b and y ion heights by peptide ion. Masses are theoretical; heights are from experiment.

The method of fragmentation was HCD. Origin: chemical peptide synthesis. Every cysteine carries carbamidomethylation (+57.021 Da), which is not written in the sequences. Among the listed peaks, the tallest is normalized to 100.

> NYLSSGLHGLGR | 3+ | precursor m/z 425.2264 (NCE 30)
(175.119;5) y1
(232.140;7) y2
(270.156;43) y5 2+
(278.114;11) b2
(326.698;6) y6 2+
(345.224;5) y3
(355.209;18) y7 2+
(391.198;7) b3
(398.725;38) y8 2+
(402.246;66) y4
(442.241;100) y9 2+
(498.783;38) y10 2+
(539.305;50) y5
(580.315;1) y11 2+
(652.389;6) y6
(709.410;15) y7
(796.442;18) y8
(883.474;18) y9
(996.559;1) y10

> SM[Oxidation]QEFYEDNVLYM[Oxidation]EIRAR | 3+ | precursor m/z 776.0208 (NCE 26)
(175.119;4) y1
(235.075;38) b2
(363.133;14) b3
(477.745;2) y7 2+
(492.176;19) b4
(534.287;2) y8 2+
(639.244;6) b5
(640.843;15) y10 2+
(698.356;17) y11 2+
(762.877;29) y12 2+
(844.409;74) y13 2+
(917.943;90) y14 2+
(982.465;60) y15 2+
(1046.494;100) y16 2+

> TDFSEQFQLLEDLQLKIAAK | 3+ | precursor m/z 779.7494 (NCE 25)
(147.113;5) y1
(217.082;44) b2
(289.187;5) y3
(364.150;20) b3
(442.800;10) y8 2+
(451.182;7) b4
(621.377;9) y11 2+
(677.919;18) y12 2+
(741.948;15) y13 2+
(815.482;38) y14 2+
(879.512;46) y15 2+
(944.033;41) y16 2+
(987.549;100) y17 2+
(1061.083;86) y18 2+
(1118.597;11) y19 2+
(1128.662;8) y10

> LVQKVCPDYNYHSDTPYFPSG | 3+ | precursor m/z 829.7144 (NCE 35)
(163.071;9) y2
(213.160;11) b2
(260.124;100) y3
(341.218;13) b3
(407.193;6) y4
(469.313;4) b4
(568.382;14) b5
(728.412;6) b6
(759.364;1) b12 2+
(774.326;1) y13 2+
(802.880;1) b13 2+
(860.393;3) b14 2+
(910.917;2) b15 2+
(940.492;1) b8
(959.444;1) b16 2+
(960.381;1) y16 2+
(1217.598;1) b10
(1380.662;2) b11

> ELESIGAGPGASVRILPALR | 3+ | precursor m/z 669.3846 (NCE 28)
(175.119;1) y1
(243.134;7) b2
(372.177;4) b3
(419.785;1) y7 2+
(456.293;1) y4
(459.209;3) b4
(469.319;1) y8 2+
(512.835;1) y9 2+
(548.353;1) y10 2+
(569.377;1) y5
(572.293;1) b5
(576.864;1) y11 2+
(625.391;8) y12 2+
(629.314;1) b6
(653.901;25) y13 2+
(689.420;13) y14 2+
(700.351;1) b7
(717.931;100) y15 2+
(774.473;12) y16 2+
(817.989;19) y17 2+
(882.510;11) y18 2+

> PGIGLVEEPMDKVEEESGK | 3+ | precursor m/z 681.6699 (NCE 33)
(147.113;18) y1
(155.081;100) b2
(204.134;17) y2
(268.166;31) b3
(291.166;36) y3
(325.187;31) b4
(420.209;12) y4
(438.271;29) b5
(453.232;11) y8 2+
(510.746;4) y9 2+
(537.340;16) b6
(549.251;15) y5
(576.266;3) y10 2+
(624.792;69) y11 2+
(666.382;14) b7
(678.294;30) y6
(683.358;3) b13 2+
(689.314;11) y12 2+
(747.879;2) b14 2+
(753.835;16) y13 2+
(777.362;25) y7
(795.425;21) b8
(803.369;31) y14 2+
(859.911;11) y15 2+
(876.922;3) b16 2+
(888.422;40) y16 2+
(905.457;17) y8
(944.964;13) y17 2+
(973.475;20) y18 2+
(1020.484;15) y9
(1023.518;3) b10
(1138.545;5) b11
(1151.525;5) y10
(1248.578;41) y11
(1377.620;7) y12
(1506.663;9) y13
(1605.731;3) y14